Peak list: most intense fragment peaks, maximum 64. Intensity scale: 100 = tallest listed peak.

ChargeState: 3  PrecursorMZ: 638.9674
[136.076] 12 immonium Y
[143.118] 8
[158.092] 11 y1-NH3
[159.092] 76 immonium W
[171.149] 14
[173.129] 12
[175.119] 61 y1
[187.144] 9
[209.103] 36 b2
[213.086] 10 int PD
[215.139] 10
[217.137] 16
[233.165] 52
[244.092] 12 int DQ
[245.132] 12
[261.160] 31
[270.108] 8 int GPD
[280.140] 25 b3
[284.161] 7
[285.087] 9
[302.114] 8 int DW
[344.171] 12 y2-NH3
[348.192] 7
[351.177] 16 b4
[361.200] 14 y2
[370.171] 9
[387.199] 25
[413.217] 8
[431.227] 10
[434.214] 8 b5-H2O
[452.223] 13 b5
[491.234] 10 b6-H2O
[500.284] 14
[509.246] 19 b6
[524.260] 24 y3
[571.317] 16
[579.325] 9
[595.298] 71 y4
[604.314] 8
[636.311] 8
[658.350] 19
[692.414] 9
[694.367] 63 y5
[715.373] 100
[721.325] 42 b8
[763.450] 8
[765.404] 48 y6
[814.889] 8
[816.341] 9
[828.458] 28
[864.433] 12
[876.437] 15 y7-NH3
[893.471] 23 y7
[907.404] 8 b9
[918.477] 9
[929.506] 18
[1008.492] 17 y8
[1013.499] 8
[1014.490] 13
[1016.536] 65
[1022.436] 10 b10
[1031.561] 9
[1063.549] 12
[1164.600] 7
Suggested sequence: AHAATGPDWDQAVAYWR
How sure: confident, 99%
Modified residues: none
Molecular formula: C87H119N25O25
Matched intensity: 52%
Bond coverage: 14 of 16
Protein's organism: Frankia alni
Neutral mass: 1913.880 Da
Order taken from the database: A1-H2, P7-D8

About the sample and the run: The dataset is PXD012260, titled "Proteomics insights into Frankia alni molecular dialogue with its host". The sample analysed here came from Frankia alni ACN14a. The sample: strain: ACN14a. For digestion, trypsin was used. Which instrument? Q Exactive.